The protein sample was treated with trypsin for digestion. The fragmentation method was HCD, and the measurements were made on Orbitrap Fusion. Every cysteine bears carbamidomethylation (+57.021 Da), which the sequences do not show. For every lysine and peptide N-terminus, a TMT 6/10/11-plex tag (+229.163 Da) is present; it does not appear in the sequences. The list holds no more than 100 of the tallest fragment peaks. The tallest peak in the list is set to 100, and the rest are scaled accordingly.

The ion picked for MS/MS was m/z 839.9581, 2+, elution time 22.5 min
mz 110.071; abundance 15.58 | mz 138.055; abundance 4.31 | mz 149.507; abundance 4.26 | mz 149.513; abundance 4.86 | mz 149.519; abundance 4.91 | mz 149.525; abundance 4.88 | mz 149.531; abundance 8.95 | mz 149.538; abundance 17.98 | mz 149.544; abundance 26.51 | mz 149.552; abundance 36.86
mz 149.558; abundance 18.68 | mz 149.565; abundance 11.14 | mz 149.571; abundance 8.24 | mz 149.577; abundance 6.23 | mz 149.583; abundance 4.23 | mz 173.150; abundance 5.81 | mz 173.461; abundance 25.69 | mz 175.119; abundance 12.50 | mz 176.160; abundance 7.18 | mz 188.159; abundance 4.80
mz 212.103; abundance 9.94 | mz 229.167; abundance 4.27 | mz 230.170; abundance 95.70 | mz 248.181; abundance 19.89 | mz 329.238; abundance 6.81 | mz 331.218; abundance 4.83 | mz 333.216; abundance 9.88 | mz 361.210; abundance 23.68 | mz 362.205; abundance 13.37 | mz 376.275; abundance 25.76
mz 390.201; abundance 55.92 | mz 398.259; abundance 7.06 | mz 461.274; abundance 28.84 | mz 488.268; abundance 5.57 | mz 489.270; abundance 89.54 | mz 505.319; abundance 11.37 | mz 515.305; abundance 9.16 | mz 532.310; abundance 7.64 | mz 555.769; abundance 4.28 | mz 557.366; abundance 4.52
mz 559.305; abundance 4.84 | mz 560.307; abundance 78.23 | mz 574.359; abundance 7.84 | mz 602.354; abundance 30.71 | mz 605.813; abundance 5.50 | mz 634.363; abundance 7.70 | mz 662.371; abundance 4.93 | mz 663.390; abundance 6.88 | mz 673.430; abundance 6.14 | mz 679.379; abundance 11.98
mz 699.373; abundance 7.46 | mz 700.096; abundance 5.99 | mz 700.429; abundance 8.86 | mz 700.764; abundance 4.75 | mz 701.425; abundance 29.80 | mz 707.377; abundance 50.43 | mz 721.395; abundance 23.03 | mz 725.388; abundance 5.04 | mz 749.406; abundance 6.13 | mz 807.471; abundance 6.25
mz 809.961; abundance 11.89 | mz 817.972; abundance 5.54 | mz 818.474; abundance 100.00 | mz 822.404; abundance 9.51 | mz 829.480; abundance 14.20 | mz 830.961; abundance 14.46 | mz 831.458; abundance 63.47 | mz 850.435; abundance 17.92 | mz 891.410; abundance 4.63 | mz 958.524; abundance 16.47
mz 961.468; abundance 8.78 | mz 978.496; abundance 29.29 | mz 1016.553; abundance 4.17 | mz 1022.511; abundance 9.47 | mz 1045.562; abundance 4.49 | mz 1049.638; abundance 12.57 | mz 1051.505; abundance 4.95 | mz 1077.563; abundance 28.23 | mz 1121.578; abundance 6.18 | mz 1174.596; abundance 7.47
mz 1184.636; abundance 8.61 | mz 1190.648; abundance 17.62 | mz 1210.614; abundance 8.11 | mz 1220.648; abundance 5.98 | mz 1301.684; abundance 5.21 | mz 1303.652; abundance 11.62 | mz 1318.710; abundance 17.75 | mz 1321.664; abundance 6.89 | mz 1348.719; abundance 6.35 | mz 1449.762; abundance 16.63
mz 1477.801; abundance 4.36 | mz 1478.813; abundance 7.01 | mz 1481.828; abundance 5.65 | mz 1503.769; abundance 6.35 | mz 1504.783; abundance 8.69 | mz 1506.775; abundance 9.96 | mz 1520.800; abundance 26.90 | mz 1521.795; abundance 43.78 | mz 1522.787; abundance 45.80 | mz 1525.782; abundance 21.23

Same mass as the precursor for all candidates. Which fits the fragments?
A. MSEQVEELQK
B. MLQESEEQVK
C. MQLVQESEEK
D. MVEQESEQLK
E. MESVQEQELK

Result: C, MQLVQESEEK.

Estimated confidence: 99%
Peak assignments:
230.170	intact tag
489.270	b2+
602.354	b3+
701.425	b4+
978.496	y6+
461.274	a2+
1077.563	y7+
376.275	y1+
361.210	b1+
721.395	y4+
850.435	y5+
1318.710	y9+
1190.648	y8+
958.524	b6+
830.961	prec-H2O++
829.480	b5+
1303.652	b9+
505.319	y2+
333.216	a1+
961.468	y6-NH3+
574.359	a3+
634.363	y3+
1174.596	b8+
673.430	a4+
1301.684	y9-NH3+
1045.562	b7+